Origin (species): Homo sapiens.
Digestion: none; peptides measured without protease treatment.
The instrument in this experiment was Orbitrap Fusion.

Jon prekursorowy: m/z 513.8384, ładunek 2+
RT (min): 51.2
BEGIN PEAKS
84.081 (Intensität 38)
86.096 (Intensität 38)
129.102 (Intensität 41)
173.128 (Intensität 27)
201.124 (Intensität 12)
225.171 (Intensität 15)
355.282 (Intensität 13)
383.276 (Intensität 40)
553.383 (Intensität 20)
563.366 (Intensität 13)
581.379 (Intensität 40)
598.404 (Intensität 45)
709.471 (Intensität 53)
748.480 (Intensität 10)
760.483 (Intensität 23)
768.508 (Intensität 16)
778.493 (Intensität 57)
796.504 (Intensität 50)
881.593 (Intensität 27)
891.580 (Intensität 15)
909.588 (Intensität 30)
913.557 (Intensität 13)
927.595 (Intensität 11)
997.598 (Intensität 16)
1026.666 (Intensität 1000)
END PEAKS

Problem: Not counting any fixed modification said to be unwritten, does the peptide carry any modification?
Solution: Nope.

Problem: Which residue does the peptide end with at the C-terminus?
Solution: Valine (V)

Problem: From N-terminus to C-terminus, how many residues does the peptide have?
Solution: Number of residues: 9.

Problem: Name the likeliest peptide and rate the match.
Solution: RLLPTKSLV
Match probability: 99%

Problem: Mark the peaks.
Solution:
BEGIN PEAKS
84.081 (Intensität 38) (K-NH3 immonium)
86.096 (Intensität 38) (L/I immonium)
129.102 (Intensität 41) (unknown)
173.128 (Intensität 27) (unknown)
201.124 (Intensität 12) (unknown)
225.171 (Intensität 15) (unknown)
355.282 (Intensität 13) (a_3)
383.276 (Intensität 40) (b_3)
553.383 (Intensität 20) (a_5)
563.366 (Intensität 13) (b_5-H2O)
581.379 (Intensität 40) (b_5)
598.404 (Intensität 45) (unknown)
709.471 (Intensität 53) (b_6)
748.480 (Intensität 10) (unknown)
760.483 (Intensität 23) (unknown)
768.508 (Intensität 16) (a_7)
778.493 (Intensität 57) (b_7-H2O)
796.504 (Intensität 50) (b_7)
881.593 (Intensität 27) (a_8)
891.580 (Intensität 15) (b_8-H2O)
909.588 (Intensität 30) (b_8)
913.557 (Intensität 13) (unknown)
927.595 (Intensität 11) (unknown)
997.598 (Intensität 16) (unknown)
1026.666 (Intensität 1000) (p)
END PEAKS

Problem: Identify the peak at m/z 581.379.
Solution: That peak, m/z 581.379, is b_5: the first 5 residues (RLLPT), charge 1+.